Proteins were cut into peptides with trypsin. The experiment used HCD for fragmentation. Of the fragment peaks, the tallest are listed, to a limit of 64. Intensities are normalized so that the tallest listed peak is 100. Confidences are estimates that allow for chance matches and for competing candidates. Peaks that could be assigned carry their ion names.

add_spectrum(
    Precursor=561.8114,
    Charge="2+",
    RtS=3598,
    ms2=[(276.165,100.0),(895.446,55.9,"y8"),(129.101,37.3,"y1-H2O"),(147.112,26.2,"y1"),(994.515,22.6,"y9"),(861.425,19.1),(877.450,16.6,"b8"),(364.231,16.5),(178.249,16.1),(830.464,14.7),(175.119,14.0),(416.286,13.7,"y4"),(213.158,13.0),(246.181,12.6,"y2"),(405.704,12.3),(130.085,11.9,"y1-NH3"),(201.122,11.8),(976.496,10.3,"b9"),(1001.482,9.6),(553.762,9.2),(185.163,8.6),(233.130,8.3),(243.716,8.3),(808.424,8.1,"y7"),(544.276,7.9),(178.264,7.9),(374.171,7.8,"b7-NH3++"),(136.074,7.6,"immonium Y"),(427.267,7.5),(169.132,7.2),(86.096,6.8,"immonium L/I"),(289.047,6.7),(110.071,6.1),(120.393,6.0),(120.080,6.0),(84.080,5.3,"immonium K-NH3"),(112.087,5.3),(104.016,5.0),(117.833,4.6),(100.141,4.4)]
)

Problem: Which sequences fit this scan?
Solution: KVSNYDGLVK (firm)

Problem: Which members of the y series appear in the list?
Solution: y1, y2, y4, y7, y8 and y9.

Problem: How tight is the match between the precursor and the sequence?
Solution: Error in ppm: +0.2 (calculated m/z 561.8113).

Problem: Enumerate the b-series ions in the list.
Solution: b8 and b9.